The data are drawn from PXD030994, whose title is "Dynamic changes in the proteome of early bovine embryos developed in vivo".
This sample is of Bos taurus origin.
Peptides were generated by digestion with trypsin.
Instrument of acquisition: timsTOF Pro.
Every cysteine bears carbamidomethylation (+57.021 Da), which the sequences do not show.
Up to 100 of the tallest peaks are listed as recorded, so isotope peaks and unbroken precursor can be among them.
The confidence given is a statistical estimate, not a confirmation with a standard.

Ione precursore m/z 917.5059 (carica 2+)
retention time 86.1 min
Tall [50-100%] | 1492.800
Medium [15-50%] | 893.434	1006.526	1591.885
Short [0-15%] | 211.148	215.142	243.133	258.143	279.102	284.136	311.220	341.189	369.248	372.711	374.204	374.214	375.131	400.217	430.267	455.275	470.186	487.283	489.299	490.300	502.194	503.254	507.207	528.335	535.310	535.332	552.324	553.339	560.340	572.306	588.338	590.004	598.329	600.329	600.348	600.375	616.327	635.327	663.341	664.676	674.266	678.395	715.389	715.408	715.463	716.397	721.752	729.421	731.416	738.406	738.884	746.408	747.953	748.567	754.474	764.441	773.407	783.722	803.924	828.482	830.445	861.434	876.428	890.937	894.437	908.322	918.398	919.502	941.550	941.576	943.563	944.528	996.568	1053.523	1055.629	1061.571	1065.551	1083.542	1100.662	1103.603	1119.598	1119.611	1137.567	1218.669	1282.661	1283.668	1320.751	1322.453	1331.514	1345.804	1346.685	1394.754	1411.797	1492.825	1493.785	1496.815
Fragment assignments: 215.142 is a2 | 243.133 is b2 | 374.204 is int PLY | 489.299 is y4 | 503.254 is int LLM[Oxidation]E | 600.329 is y5-NH3 | 600.375 is int PLYLL | 715.408 is b6 | 738.406 is y12-NH3^2 | 746.408 is y6 | 828.482 is b7 | 876.428 is y7-NH3 | 893.434 is y7 | 894.437 is y7 isotope | 941.576 is b8 | 1006.526 is y8 | 1119.611 is y9 | 1218.669 is y10-CH4SO | 1282.661 is y10 | 1283.668 is y10 isotope | 1492.800 is y12 | 1591.885 is y13
Sequence: IEVPLYLLM[Oxidation]EQTQLK, probability 0.99
PTMs: oxidation on M9 | Chemical formula: C84H140N18O25S | Matched intensity: 51% | Bonds covered: 8 of 14 | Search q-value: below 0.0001 | Protein's organism: Bos taurus | Residues the ladder does not order: I1-E2, P4-L5, E10-Q11, T12-K15